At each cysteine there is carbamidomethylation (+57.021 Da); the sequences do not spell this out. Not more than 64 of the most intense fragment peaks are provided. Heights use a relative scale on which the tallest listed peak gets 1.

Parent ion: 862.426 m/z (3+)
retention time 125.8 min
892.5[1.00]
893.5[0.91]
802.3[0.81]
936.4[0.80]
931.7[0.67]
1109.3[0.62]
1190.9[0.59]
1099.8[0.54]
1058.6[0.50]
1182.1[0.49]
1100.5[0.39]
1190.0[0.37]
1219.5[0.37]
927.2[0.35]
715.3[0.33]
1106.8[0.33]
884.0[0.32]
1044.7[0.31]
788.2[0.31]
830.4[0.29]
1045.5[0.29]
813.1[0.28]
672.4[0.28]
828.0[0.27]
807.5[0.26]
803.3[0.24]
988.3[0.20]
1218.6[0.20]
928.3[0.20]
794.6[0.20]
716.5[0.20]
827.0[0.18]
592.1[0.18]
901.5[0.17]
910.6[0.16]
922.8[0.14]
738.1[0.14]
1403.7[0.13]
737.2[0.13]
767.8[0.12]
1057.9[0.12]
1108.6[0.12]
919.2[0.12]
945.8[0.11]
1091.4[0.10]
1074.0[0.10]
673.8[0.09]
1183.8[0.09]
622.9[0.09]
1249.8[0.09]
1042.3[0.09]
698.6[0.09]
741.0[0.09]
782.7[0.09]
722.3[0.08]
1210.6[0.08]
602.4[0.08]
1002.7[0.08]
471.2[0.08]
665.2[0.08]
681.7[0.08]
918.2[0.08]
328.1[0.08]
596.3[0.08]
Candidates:
1) DAKVGPSEATLLNM(+15.99)LNISPFTYGM (very likely)
Chemical formula: C114H181N27O37S2 | Bonds covered: 9 of 23 | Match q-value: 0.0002 | From protein: Large ribosomal subunit protein uL10 (rpp0, O74864) | Position in protein: 162-185 | Precursor neutral mass: 2584.256 Da | Order not fixed by the main ion series: D1-S7, E8-L12, N13-M14, L15-I17, P19-F20
Fragment ions: 892.5 [b17++]; 802.3 [y7]; 936.4 [b18++]; 1190.0 [b22++]; 927.2 [b18-H2O++]; 715.3 [y6]; 803.3 [y7 M+1]; 1218.6 [b23++]; 716.5 [y6 M+1]; 827.0 [b16-H2O++]; 592.1 [b12++]; 1403.7 [y12]; 1057.9 [b20++]; 1108.6 [b21++]; 722.3 [b14++]; 328.1 [b7++]

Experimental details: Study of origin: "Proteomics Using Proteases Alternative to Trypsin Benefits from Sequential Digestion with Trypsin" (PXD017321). Sample from Schizosaccharomyces pombe OY26. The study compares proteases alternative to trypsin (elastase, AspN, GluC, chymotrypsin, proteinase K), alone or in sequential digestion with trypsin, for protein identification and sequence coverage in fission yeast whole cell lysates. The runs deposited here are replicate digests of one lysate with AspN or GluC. Recorded for this sample: strain: oy26; material: whole cell lysate; extract: in-gel digest with AspN. Digestion was done with Asp-N. Instrument: LTQ Orbitrap Elite, CID. Fragment masses are of low resolution, good to about 0.5 m/z.